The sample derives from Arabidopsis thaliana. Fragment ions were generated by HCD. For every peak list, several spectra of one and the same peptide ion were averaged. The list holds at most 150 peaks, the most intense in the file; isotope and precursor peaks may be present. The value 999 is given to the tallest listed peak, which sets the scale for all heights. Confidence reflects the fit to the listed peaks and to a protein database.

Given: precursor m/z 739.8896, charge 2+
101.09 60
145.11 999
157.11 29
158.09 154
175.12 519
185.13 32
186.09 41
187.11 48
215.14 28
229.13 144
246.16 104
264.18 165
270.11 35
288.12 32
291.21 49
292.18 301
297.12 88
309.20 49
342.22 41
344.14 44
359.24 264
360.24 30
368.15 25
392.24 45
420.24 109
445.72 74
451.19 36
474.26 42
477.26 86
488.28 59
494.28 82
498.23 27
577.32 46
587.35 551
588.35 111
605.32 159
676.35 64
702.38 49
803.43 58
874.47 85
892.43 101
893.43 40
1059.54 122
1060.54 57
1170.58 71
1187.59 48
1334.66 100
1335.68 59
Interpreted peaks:
- y1 +R, 175.12
- y2 +A, 246.16
- y3 +I, 359.24
- y4 +E, 488.28
- y5 +V, 587.35
- y6 +D, 702.38
- y7 +T, 803.43
- y8 +A, 874.47
- y10 +GQ, 1059.54
- b1 +(itraq4)-F, 292.18
- b2 +Q, 420.24
- b3 +G, 477.26
- b4 +Q, 605.32
- b5 +A, 676.35
- b7 +TD, 892.43
- y1-H2O, 157.11
- y1-NH3, 158.09
- y2-NH3, 229.13
- y11-NH3, 1170.58
- a1, 264.18
- a2, 392.24
- a4, 577.32
- IA internal, 185.13
- QG internal, 186.09
- ATD-H2O internal, 270.11
- ATD internal, 288.12
- DVE internal, 344.14
- whole tag, 145.11
- y3 isotope, 360.24
- y5 isotope, 588.35
- b7 isotope, 893.43
- y10 isotope, 1060.54
Proposed sequence: (itraq4)-FQGQATDVEIAR
Conf.: confident, 99%
Runners-up: n/a
Modifications: an iTRAQ 4-plex tag on the N-terminus
Molecular formula: C61[13C]3H103N18[15N]O21
Protein: ATP-dependent Clp protease proteolytic subunit-related protein 4, chloroplastic (CLPR4, Q8LB10)
Organism: Arabidopsis thaliana
Residues whose order the peaks leave open: none